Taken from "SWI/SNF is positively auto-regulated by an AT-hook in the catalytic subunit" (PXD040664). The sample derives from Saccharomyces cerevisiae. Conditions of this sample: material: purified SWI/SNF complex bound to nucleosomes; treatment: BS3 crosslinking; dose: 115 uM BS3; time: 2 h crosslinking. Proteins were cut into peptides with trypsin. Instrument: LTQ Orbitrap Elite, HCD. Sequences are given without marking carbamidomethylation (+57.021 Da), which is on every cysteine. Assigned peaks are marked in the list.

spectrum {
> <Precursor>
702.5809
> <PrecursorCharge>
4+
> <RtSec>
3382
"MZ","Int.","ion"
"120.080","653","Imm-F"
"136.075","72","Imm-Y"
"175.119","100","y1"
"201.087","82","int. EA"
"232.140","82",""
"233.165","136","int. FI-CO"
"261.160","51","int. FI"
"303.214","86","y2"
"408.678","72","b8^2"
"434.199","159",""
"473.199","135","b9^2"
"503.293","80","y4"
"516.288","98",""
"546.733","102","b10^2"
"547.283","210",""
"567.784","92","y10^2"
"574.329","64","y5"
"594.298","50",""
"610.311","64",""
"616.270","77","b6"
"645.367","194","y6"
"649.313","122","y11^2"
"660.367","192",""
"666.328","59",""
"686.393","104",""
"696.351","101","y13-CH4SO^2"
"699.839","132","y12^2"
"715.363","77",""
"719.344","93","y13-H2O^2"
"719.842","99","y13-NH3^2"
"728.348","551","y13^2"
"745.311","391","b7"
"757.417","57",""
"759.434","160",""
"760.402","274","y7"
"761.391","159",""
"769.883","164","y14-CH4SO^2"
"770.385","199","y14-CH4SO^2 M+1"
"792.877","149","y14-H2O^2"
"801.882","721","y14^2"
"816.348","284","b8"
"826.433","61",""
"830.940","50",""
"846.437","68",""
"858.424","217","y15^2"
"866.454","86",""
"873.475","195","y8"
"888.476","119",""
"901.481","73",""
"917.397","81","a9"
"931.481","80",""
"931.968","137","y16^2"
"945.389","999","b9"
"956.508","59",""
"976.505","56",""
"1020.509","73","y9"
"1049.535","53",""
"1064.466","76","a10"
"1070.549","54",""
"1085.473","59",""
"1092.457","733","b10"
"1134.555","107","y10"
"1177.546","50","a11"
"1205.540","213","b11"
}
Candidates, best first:
  RTDEGGEAEFIFGTYNM[+15.9949]IDAAAEKR (very high)
Modifications: oxidation on M17
Formula: C120H183N33O43S
Precursor mass error: +2.7 ppm
Cleavages seen: 18 of 24
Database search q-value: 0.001
Species: Saccharomyces cerevisiae
Precursor neutral mass: 2806.294 Da